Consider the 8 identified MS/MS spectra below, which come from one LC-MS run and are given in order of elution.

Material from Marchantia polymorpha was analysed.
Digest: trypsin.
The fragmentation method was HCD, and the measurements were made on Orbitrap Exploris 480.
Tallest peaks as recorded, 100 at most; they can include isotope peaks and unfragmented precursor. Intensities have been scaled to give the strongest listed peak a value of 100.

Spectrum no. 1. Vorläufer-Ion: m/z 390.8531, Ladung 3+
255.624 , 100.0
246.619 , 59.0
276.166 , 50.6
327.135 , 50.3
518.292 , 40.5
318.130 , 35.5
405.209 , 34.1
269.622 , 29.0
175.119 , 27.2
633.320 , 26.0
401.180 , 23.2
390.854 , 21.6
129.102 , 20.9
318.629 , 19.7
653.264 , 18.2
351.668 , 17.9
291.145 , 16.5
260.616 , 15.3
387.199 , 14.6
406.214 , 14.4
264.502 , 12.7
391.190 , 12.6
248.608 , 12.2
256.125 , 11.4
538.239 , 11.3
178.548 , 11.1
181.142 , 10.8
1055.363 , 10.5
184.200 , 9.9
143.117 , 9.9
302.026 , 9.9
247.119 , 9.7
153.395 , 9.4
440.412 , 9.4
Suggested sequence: ERDHDLETR
Reliability: near certain
Elemental formula: C46H75N17O19
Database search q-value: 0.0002
Source protein: SART-1 family protein DOT2 (AXG93_4776s1070, A0A176VUA6)
Observed mass: 1169.537 Da
Peak annotations:
ion	m/z
y1	175.12
b4-H2O 2+	260.62
b4 2+	269.62
y2	276.17
b5-H2O 2+	318.13
b5-H2O 2+ iso1	318.63
b5 2+	327.14
y3-H2O	387.20
parent 3+	390.85
parent 3+ iso1	391.19
b3	401.18
y3	405.21
y3 iso1	406.21
y4	518.29
b4	538.24
y5	633.32
b5	653.26

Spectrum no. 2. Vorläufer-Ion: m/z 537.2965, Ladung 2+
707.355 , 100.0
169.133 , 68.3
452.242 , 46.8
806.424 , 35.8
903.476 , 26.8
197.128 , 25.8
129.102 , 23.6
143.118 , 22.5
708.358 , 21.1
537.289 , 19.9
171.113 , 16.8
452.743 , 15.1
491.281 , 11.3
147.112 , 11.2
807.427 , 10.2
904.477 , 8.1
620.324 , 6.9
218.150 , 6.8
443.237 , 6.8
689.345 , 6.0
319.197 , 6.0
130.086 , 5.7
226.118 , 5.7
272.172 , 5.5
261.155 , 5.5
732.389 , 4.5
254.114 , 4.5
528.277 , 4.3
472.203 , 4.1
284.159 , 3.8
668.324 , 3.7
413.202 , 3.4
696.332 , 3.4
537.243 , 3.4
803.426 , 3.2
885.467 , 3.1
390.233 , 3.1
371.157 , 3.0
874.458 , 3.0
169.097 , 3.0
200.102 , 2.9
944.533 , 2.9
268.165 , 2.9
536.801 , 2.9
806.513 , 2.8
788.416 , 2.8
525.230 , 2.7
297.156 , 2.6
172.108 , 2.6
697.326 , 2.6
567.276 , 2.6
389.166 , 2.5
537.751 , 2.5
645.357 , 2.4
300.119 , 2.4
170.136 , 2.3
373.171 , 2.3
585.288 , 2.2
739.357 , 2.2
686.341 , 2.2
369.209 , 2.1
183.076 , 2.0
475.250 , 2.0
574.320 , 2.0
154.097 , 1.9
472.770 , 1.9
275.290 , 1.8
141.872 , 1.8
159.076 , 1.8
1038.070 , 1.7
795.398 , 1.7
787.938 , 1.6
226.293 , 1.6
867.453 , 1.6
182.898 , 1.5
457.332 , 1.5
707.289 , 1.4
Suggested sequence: VAPVSETATAK
Reliability: near certain
Elemental formula: C46H80N12O17
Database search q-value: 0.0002
Source protein: SHSP domain-containing protein (AXG93_4332s1130, A0A176W4U3)
Observed mass: 1072.578 Da
Peak annotations:
ion	m/z
y1-H2O	129.10
y1-NH3	130.09
a2	143.12
y1	147.11
int(AP)	169.10
int(PV-CO)	169.13
int(PV-CO) iso1	170.14
b2	171.11
int(PV)	197.13
y2	218.15
b3	268.17
int(PVS)	284.16
y3	319.20
int(SETA)	389.17
y4	390.23
int(PVSE)	413.20
y9-H2O 2+	443.24
y9 2+	452.24
y9 2+ iso1	452.74
y5	491.28
int(PVSETA)	585.29
y6	620.32
y7-H2O	689.35
y7	707.36
y7 iso1	708.36
y8-H2O	788.42
y8	806.42
y8 iso1	807.43
y9-H2O	885.47
y9	903.48
y9 iso1	904.48
Further peaks fit a co-eluting peptide: QAAASAVDVNK, charge 2, m/z 537.28; its peaks: b2 200.10, y2 261.16, y4 475.25, y5 574.32, y6 645.36, y7 732.39, y8 803.43, y9 874.46

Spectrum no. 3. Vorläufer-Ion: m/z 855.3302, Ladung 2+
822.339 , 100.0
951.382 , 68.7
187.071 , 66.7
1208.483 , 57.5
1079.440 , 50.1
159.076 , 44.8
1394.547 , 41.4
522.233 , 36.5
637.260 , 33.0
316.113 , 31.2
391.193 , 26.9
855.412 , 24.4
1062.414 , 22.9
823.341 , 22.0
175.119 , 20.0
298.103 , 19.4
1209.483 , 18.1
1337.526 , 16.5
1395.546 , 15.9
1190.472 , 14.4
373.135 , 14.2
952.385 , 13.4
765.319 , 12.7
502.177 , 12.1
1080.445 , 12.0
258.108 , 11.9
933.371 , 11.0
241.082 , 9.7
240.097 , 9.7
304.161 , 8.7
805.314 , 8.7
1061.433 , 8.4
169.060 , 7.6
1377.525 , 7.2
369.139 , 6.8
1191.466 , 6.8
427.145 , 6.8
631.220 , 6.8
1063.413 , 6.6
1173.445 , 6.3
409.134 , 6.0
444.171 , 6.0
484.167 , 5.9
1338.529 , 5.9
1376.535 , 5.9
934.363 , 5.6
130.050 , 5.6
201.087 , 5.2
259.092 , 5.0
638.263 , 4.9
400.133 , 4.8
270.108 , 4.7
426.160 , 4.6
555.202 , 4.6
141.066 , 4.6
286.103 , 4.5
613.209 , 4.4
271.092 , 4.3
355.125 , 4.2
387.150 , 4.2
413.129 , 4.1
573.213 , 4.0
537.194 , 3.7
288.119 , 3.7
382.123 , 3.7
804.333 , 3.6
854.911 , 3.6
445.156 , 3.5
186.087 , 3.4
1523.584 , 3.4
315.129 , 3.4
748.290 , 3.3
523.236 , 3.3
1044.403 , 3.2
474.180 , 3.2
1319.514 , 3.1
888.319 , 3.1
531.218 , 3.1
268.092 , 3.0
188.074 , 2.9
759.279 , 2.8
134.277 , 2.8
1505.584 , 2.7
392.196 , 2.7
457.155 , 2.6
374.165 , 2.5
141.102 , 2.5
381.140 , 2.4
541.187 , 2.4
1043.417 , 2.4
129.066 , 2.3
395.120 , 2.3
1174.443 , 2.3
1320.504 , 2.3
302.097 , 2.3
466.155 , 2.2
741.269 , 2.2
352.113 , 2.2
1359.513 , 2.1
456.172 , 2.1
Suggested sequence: DAEGEEQEGQDMSER
Reliability: near certain
Elemental formula: C64H100N20O33S
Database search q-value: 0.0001
Observed mass: 1708.646 Da
Peak annotations:
ion	m/z
a2	159.08
b2-H2O	169.06
y1	175.12
int(GQ)	186.09
b2	187.07
b2 iso1	188.07
int(AE)	201.09
int(EQ-H2O)	240.10
int(EE-H2O)	241.08
int(EQ)	258.11
int(EE)	259.09
a3	288.12
b3-H2O	298.10
y2	304.16
int(QEG)	315.13
b3	316.11
b4-H2O	355.13
int(EEQ-H2O)	369.14
b4	373.14
y3-NH3	374.17
int(EEQ)	387.15
y3	391.19
y3 iso1	392.20
int(GEEQ)	444.17
int(EGEE)	445.16
a5	474.18
b5-H2O	484.17
b5	502.18
y4	522.23
y4 iso1	523.24
y9-H2O 2+	531.22
b6-H2O	613.21
b6	631.22
y5	637.26
y5 iso1	638.26
b7-H2O	741.27
y6-NH3	748.29
b7	759.28
y6	765.32
y7-H2O	804.33
y7-NH3	805.31
y7	822.34
y7 iso1	823.34
b8	888.32
y8-H2O	933.37
y8-NH3	934.36
y8	951.38
y8 iso1	952.39
y9-H2O	1061.43
y9-NH3	1062.41
y9-NH3 iso1	1063.41
y9	1079.44
y9 iso1	1080.45
y10-H2O	1190.47
y10-H2O iso1	1191.47
y10	1208.48
y10 iso1	1209.48
y11-H2O	1319.51
y11	1337.53
y11 iso1	1338.53
y12-H2O	1376.54
y12-NH3	1377.53
y12	1394.55
y12 iso1	1395.55
y13-H2O	1505.58
y13	1523.58

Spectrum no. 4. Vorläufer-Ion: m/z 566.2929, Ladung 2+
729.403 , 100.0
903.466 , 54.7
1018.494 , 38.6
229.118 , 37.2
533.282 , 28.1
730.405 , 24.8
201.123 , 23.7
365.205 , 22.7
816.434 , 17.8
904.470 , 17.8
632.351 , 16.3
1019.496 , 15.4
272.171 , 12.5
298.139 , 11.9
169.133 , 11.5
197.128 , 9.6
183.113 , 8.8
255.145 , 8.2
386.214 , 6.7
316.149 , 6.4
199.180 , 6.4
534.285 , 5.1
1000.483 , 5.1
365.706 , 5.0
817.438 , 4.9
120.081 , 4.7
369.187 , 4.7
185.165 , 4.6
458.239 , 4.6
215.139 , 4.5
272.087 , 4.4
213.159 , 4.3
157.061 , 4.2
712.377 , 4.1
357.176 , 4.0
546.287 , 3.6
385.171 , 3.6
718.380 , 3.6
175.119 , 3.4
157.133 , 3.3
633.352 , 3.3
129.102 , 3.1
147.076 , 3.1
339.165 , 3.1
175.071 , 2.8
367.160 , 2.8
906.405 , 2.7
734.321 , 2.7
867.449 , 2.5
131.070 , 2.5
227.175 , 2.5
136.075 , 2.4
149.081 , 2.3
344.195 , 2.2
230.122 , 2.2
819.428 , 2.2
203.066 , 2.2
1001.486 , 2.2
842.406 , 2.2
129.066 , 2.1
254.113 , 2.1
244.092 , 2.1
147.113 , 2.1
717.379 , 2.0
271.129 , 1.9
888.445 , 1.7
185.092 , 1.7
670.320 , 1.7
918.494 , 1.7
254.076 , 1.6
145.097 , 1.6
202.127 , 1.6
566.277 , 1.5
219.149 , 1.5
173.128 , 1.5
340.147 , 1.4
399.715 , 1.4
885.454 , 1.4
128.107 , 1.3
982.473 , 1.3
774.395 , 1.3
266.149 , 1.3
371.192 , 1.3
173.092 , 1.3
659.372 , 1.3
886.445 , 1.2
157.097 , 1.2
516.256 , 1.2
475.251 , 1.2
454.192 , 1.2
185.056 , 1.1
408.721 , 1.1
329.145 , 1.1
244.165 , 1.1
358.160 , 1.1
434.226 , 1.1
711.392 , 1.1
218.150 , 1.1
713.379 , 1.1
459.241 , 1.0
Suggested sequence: IDSSPVFNPR
Reliability: near certain
Elemental formula: C50H78N14O16
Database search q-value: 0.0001
Source protein: COR domain-containing protein (Mp_1g27080, A0AAF6AUR5)
Observed mass: 1130.571 Da
Peak annotations:
ion	m/z
imm(F)	120.08
int(SS-CO)	147.08
int(SS-H2O)	157.06
int(SP-CO)	157.10
int(PV-CO)	169.13
int(SS)	175.07
y1	175.12
int(DS-H2O)	185.06
int(SP)	185.09
int(PV)	197.13
a2	201.12
a2 iso1	202.13
int(DS)	203.07
b2	229.12
b2 iso1	230.12
y2-NH3	255.15
y2	272.17
b3-H2O	298.14
b3	316.15
int(PVF)	344.20
y6 2+	365.21
y6 2+ iso1	365.71
y3-NH3	369.19
int(SSPV)	371.19
b4-H2O	385.17
y3	386.21
y7-H2O 2+	399.72
y7 2+	408.72
int(PVFN)	458.24
int(PVFN) iso1	459.24
y4-NH3	516.26
y4	533.28
y4 iso1	534.29
y5	632.35
y5 iso1	633.35
y6-NH3	712.38
y6-NH3 iso1	713.38
y6	729.40
y6 iso1	730.41
y7	816.43
y7 iso1	817.44
b8-H2O	842.41
y8-H2O	885.45
y8-NH3	886.45
y8	903.47
y8 iso1	904.47
y9-H2O	1000.48
y9-H2O iso1	1001.49
y9	1018.49
y9 iso1	1019.50

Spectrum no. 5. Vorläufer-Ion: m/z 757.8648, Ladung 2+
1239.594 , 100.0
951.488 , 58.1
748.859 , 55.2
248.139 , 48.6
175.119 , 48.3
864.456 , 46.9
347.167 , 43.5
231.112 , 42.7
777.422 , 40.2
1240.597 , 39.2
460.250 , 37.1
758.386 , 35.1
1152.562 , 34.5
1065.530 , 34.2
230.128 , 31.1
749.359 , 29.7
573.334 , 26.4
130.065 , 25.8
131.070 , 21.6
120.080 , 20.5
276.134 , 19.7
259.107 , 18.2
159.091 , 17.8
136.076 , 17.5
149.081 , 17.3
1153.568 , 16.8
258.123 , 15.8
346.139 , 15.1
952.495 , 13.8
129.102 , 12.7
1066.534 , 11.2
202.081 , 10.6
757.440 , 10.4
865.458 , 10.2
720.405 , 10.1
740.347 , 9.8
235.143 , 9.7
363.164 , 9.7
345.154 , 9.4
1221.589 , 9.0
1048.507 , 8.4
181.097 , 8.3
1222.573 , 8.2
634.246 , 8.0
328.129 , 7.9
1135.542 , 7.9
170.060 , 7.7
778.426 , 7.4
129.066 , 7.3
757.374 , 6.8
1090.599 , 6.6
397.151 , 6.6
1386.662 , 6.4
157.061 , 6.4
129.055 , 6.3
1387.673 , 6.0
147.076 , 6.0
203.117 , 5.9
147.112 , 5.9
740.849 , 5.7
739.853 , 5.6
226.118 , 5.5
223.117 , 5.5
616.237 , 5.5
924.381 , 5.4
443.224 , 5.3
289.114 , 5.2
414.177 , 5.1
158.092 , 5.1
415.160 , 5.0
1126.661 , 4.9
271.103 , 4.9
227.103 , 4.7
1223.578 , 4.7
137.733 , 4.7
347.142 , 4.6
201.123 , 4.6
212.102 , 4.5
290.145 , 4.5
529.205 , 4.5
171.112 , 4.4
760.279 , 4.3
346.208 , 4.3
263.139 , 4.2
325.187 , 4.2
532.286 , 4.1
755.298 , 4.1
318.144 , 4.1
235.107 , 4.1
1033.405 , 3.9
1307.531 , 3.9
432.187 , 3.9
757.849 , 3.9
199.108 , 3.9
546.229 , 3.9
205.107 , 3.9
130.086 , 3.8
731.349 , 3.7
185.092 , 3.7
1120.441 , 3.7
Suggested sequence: QFSSNSSGFIIGDR
Reliability: near certain
Elemental formula: C65H99N19O23
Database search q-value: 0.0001
Observed mass: 1513.715 Da
Peak annotations:
ion	m/z
imm(F)	120.08
y1-NH3	158.09
int(IG)	171.11
y1	175.12
int(SN)	202.08
int(FS)	235.11
a2	248.14
b2-H2O	258.12
b2-NH3	259.11
int(SSN-H2O)	271.10
b2	276.13
int(SSN)	289.11
y2	290.15
b3-H2O	345.15
b3-NH3	346.14
b3-NH3 iso1	347.14
y3	347.17
b3	363.16
b4-H2O	432.19
y4-NH3	443.22
y4	460.25
b5-H2O	546.23
y5	573.33
b6-NH3	634.25
y6	720.41
parent-H2O 2+	748.86
parent-H2O 2+ iso1	749.36
y7	777.42
y7 iso1	778.43
y8	864.46
y8 iso1	865.46
b9-H2O	924.38
y9	951.49
y9 iso1	952.50
y10-NH3	1048.51
y10	1065.53
y10 iso1	1066.53
y11-NH3	1135.54
y11	1152.56
y11 iso1	1153.57
y12-H2O	1221.59
y12-NH3	1222.57
y12-NH3 iso1	1223.58
y12	1239.59
y12 iso1	1240.60
y13	1386.66
y13 iso1	1387.67

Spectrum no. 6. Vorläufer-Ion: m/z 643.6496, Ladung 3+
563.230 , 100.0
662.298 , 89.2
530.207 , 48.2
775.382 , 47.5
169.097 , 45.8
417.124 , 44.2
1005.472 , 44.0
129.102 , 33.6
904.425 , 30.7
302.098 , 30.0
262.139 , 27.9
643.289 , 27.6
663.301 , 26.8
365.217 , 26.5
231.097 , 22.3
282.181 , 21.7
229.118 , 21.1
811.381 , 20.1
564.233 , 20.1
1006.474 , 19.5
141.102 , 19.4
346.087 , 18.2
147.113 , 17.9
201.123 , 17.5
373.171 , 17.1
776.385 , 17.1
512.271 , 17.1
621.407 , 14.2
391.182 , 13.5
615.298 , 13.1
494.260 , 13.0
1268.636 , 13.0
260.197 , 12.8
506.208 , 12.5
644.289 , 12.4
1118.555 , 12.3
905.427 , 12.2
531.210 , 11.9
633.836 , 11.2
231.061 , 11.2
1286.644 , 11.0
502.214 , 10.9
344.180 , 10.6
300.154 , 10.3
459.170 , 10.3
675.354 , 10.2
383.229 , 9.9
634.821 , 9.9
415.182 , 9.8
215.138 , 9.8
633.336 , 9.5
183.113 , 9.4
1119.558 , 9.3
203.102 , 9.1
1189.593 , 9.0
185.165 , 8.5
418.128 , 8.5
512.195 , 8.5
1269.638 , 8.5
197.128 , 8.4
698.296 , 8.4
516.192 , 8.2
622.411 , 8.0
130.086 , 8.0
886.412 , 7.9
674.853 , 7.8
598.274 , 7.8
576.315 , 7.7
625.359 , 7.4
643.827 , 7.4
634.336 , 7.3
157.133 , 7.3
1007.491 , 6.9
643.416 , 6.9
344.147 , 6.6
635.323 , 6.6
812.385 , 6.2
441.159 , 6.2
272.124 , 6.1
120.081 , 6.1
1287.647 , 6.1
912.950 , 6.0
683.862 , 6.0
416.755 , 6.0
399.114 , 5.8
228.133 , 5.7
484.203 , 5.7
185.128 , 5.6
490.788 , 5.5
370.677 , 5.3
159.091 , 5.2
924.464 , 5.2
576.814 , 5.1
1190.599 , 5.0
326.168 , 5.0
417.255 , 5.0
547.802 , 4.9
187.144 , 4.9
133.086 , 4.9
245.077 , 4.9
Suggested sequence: LDDDAIPALTEIVGDEDK
Reliability: near certain
Elemental formula: C82H133N19O34
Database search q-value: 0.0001
Source protein: Nucleolar protein 56 (AXG93_2415s1090, A0A176VUP9)
Observed mass: 1927.927 Da
Peak annotations:
ion	m/z
y1-H2O	129.10
y1-NH3	130.09
int(PA-CO)	141.10
y1	147.11
int(AI-CO)	157.13
int(PA)	169.10
int(AI)	185.13
int(LT-CO)	187.14
int(LT-H2O)	197.13
a2	201.12
int(TE-CO)	203.10
int(LT)	215.14
b2	229.12
int(DD)	231.06
int(TE)	231.10
int(DE)	245.08
y2	262.14
int(VGD)	272.12
int(AIP)	282.18
int(DAI)	300.15
int(DDA)	302.10
int(LTE-H2O)	326.17
b3	344.15
int(LTE)	344.18
int(DDD)	346.09
y3-H2O	373.17
int(PALT)	383.23
y3	391.18
int(DDAI)	415.18
int(DDDA)	417.12
int(DDDA) iso1	418.13
b4-H2O	441.16
b4	459.17
a5	502.21
y4	506.21
b5-H2O	512.20
int(PALTE)	512.27
b5	530.21
b5 iso1	531.21
y5	563.23
y5 iso1	564.23
y12-H2O 2+	634.82
y12-H2O 2+ iso1	635.32
y6	662.30
y6 iso1	663.30
y7	775.38
y7 iso1	776.39
b8	811.38
b8 iso1	812.39
y8-H2O	886.41
y8	904.43
y8 iso1	905.43
b9	924.46
y9	1005.47
y9 iso1	1006.47
y10	1118.56
y10 iso1	1119.56
y11	1189.59
y11 iso1	1190.60
y12-H2O	1268.64
y12-H2O iso1	1269.64
y12	1286.64
y12 iso1	1287.65

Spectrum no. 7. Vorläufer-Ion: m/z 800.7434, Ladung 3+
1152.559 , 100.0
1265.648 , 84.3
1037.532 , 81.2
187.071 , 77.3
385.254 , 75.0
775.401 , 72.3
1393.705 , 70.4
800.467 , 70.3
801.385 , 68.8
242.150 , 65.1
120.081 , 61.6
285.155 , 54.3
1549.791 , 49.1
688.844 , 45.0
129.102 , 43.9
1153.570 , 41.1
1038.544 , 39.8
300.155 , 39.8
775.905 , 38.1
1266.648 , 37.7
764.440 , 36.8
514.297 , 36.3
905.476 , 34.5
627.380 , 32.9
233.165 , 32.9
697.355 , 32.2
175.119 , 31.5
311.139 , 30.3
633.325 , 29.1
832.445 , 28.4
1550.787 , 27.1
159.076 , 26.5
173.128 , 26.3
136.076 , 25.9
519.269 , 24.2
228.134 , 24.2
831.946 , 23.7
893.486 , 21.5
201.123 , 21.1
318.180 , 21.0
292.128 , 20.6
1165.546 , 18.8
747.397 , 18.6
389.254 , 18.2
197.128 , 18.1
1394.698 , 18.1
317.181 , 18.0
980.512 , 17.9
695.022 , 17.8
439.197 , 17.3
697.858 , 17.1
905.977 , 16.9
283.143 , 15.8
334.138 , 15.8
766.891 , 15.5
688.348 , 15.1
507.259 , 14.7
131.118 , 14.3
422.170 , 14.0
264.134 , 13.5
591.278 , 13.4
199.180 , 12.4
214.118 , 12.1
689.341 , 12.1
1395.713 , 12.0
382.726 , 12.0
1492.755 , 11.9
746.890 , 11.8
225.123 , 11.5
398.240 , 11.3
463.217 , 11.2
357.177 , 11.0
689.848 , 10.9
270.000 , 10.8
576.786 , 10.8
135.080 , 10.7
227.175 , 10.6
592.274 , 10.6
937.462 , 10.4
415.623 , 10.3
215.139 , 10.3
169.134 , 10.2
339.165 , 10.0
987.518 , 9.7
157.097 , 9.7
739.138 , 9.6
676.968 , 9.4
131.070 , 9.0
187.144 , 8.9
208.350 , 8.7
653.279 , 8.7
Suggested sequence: GELQYFIGVQLDGSEHIEPIR
Reliability: near certain
Elemental formula: C108H166N28O34
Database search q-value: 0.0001
Source protein: non-specific serine/threonine protein kinase (AXG93_2587s1380, A0A176WSA1)
Observed mass: 2399.208 Da
Peak annotations:
ion	m/z
imm(F)	120.08
int(GV-CO)	129.10
imm(Y)	136.08
int(GV)	157.10
a2	159.08
y1	175.12
b2	187.07
int(VQ)	228.13
int(LQ)	242.15
int(QY-CO)	264.13
int(YF-CO)	283.14
int(GVQ)	285.16
int(QY)	292.13
b3	300.16
int(YF)	311.14
int(FIG)	318.18
int(QLD)	357.18
y6 2+	382.73
y3	385.25
int(IGVQ)	398.24
int(QYF)	439.20
y4	514.30
y9 2+	519.27
y10 2+	576.79
b5	591.28
y5	627.38
y11 2+	633.33
y12-H2O 2+	688.35
y12-NH3 2+	688.84
y12-NH3 2+ iso1	689.34
y12-NH3 2+ iso2	689.85
y12 2+	697.36
y12 2+ iso1	697.86
y13 2+	746.89
y13 2+ iso1	747.40
y6	764.44
y14-NH3 2+	766.89
y14 2+	775.40
y14 2+ iso1	775.91
y15 2+	831.95
y15 2+ iso1	832.45
y7	893.49
y16 2+	905.48
y16 2+ iso1	905.98
y8	980.51
y9	1037.53
y9 iso1	1038.54
y10	1152.56
y10 iso1	1153.57
y11	1265.65
y11 iso1	1266.65
y12	1393.71
y12 iso1	1394.70
y12 iso2	1395.71
y14	1549.79
y14 iso1	1550.79

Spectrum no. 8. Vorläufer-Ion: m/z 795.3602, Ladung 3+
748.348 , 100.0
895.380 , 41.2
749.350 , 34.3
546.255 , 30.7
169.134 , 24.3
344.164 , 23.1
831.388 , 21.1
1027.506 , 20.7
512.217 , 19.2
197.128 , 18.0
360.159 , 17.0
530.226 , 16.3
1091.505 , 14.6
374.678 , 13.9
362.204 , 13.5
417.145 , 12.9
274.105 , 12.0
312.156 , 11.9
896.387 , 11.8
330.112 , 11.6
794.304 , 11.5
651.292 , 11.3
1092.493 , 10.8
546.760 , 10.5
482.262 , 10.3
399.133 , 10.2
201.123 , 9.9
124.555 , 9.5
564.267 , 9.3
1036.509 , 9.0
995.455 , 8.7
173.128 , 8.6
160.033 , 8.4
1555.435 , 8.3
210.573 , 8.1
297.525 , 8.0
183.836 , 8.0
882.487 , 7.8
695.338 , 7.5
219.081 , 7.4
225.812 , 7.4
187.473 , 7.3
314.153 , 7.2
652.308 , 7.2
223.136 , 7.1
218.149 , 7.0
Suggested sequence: ESMSLMDLISADPVM[Oxidation]PSSDGSAK
Reliability: very likely
Elemental formula: C97H162N24O39S3
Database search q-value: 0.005
Source protein: SH3 domain-containing protein (AXG93_909s1190, A0A176VEG8)
Observed mass: 2383.059 Da
Peak annotations:
ion	m/z
int(PV-CO)	169.13
int(PV)	197.13
y2-NH3	201.12
y2	218.15
int(SM)	219.08
int(SAD)	274.11
int(DPV)	312.16
b3-H2O	330.11
int(PVM[Oxidation])	344.16
int(LMD)	360.16
y4	362.20
y8 2+	374.68
b4-H2O	417.15
b5-H2O	530.23
y11 2+	546.26
y11 2+ iso1	546.76
y6	564.27
y7	651.29
y8	748.35
y8 iso1	749.35
y9-CH4SO	831.39
y9	895.38
y9 iso1	896.39
y11-CH4SO	1027.51
y11	1091.51